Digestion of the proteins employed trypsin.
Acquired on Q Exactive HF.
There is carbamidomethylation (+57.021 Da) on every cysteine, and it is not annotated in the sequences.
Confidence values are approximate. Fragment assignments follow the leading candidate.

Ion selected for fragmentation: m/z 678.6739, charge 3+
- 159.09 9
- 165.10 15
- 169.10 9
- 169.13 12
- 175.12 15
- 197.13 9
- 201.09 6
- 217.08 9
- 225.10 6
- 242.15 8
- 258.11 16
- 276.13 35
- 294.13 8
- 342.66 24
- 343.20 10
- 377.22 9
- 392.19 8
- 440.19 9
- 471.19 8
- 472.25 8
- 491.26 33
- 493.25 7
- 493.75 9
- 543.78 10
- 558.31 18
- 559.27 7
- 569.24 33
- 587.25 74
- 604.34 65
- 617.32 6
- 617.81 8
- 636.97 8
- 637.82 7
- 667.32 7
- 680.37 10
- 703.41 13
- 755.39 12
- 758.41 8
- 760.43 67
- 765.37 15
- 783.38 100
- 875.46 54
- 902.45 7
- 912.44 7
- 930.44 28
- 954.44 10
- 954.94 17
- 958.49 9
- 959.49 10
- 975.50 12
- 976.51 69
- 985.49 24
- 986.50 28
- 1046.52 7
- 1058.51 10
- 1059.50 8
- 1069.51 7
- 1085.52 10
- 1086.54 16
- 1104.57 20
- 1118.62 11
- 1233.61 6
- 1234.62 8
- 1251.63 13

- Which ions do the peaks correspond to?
  175.12 is y_1+, 377.22 is y_3+, 491.26 is y_4+, 604.34 is y_5+, 703.41 is y_6+, 760.43 is y_7+, 875.46 is y_8+, 976.51 is y_9+, 1104.57 is y_10+, 1251.63 is y_11+, 225.10 is b_2+, 440.19 is b_4+, 587.25 is b_5+, 294.13 is b_5++, 342.66 is b_6++, 783.38 is b_7+, 392.19 is b_7++, 930.44 is b_8+, 1058.51 is b_9+, 958.49 is y_9-H2O+, 1086.54 is y_10-H2O+, 543.78 is y_10-H2O++, 1233.61 is y_11-H2O+, 1234.62 is y_11-NH3+, 617.32 is y_11-H2O++, 617.81 is y_11-NH3++, 569.24 is b_5-H2O+, 765.37 is b_7-H2O+, 912.44 is b_8-H2O+, 755.39 is a_7+, 902.45 is a_8+, 169.13 is PV-CO internal, 197.13 is PV internal, 217.08 is TD internal, 276.13 is FQ internal, 472.25 is PVFQ internal, 959.49 is y_9-H2O+ iso1

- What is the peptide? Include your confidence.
  - HSQSFPVFQTDGVLNTTR [confident, 99%]